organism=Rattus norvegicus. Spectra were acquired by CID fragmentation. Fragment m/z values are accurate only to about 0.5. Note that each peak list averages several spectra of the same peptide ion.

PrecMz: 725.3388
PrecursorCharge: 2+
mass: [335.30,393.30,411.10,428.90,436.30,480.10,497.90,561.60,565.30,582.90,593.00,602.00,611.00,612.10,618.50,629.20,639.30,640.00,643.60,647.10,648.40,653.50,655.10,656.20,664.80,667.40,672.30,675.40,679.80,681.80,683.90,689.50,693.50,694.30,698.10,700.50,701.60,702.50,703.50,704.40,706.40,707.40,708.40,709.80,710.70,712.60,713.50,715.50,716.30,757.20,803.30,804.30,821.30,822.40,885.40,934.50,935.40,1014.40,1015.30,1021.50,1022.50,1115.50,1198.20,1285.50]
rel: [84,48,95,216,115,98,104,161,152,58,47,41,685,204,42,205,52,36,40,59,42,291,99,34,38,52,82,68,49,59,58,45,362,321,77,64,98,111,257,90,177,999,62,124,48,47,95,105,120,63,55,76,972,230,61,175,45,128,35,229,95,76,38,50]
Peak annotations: y3 +TSK at 335.30, y4 +T at 436.30, y5 +E at 565.30, y6 +Q at 693.50, y7 +Q at 821.30, y8 +I at 934.50, y9 +S at 1021.50, b4 at 428.90, b6 +SI at 629.20, b7 +Q at 757.20, b8 +Q at 885.40, b9 +E at 1014.40, b10 +T at 1115.50, y6-H2O at 675.40, y7-H2O at 803.30, y7-NH3 at 804.30, b4-H2O at 411.10, b12-H2O at 1285.50, p-H2O^2+ at 716.30, y7 13C at 822.40, y8 13C at 935.40, b9 13C at 1015.30, y9 13C at 1022.50
Proposed peptides:
* Q(-17.03)DTTSIQQETTSK (confidence 99%)
Modified residues: cyclisation to pyroglutamate on Q1 | Calculated monoisotopic mass: 1448.6631 Da | Share of listed intensity explained: 41% | Backbone bonds with an ion: 7 of 12 | Residues whose order the peaks leave open: Q1-T4, T11-K13